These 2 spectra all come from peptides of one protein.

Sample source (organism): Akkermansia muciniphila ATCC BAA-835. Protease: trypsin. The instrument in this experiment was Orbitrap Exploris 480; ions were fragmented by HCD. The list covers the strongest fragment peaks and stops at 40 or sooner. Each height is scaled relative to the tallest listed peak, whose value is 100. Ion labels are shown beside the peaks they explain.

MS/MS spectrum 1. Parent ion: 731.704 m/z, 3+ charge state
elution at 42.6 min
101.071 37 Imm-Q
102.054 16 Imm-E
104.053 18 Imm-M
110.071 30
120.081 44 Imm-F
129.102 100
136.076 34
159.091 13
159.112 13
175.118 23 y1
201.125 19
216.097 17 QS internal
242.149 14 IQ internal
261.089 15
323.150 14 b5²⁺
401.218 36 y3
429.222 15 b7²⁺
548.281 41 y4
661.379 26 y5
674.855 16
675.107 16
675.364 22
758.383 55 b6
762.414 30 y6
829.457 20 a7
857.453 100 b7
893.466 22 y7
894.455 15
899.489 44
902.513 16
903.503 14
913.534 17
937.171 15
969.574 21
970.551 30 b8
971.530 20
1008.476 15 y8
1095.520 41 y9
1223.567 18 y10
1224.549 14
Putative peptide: RDEFPLVIQSDMTLFPER
Conf.: almost certain
Other contenders: none

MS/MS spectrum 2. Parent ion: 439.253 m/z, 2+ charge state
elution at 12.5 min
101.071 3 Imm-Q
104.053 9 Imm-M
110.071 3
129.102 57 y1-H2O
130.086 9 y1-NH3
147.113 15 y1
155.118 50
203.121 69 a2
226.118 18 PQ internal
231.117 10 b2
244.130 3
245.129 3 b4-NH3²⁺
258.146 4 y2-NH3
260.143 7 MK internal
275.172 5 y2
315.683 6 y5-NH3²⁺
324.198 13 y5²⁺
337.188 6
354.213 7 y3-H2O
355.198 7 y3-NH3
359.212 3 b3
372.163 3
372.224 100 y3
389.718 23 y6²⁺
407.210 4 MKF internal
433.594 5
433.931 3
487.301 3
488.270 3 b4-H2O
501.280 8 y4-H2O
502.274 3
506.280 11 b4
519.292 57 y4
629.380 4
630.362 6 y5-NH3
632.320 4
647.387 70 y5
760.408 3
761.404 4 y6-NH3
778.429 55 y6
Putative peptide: VMKFPQK
Conf.: almost certain
Other contenders: none

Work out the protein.
PDZ/DHR/GLGF domain protein (Amuc_0175, B2ULX5).

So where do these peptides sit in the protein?
VMKFPQK (260-266), RDEFPLVIQSDMTLFPER (282-299).

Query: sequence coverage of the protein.
25 of 390 residues, which is 6%.